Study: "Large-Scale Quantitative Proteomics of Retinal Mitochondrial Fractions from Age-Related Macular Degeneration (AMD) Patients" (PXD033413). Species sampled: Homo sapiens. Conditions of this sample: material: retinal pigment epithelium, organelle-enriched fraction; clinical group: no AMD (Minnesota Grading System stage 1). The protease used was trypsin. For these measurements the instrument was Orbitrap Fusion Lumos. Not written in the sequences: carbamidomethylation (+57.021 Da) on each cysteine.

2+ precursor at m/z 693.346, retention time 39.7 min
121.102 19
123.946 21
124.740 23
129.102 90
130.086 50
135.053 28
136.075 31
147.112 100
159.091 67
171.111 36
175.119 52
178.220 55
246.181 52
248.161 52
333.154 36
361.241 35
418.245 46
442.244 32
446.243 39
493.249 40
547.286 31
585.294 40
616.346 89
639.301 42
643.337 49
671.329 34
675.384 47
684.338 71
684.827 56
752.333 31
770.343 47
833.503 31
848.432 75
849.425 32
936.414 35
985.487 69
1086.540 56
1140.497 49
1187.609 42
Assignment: TPTTHTMPSWVK 99%
Modified residues: none
Formula: C62H96N16O18S
Calculated monoisotopic mass: 1384.6809 Da
Intensity explained: 60%
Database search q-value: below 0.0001
Protein match: Neuronal acetylcholine receptor subunit alpha-3 (CHRNA3, P32297)
Location: 332-343
Taxon: Homo sapiens
Observed mass: 1384.677 Da
Order taken from the database: T1-T3, P8-W10
Peaks accounted for:
y1-H2O 129.102
y1-NH3 130.086
y1 147.112
imm W 159.091
a2 171.111
y2 246.181
y8²⁺ 493.249
y10-H2O²⁺ 585.294
y5 616.346
b6 639.301
precursor-H2O²⁺ 684.338
precursor-NH3²⁺ 684.827
b7-H2O 752.333
b7 770.343
y7 848.432
b9-H2O 936.414
y8 985.487
y9 1086.540
b10 1140.497